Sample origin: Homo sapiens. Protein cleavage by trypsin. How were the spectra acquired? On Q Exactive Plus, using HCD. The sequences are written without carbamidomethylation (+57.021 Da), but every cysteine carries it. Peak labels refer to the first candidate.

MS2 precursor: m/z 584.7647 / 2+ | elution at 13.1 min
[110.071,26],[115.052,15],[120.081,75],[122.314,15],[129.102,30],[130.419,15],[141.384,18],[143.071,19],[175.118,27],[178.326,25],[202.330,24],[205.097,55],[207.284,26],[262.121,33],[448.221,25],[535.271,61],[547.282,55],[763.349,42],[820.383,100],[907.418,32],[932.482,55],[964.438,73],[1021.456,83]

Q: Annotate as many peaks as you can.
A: 175.118 y1 +R, 448.221 y4 +DSA, 547.282 y5 +V, 763.349 y7 +SQ[Deamidated], 820.383 y8 +G, 907.418 y9 +S, 964.438 y10 +G, 1021.456 y11 +G, 205.097 b2 +FG, 262.121 b3 +G, 120.081 imm(F)

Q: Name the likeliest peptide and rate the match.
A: FGGSGSQ[Deamidated]VDSAR (0.95)

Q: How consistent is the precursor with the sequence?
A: The calculated m/z comes out at 584.7651, for an error of -0.7 ppm.

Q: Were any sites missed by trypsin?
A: No missed cleavages.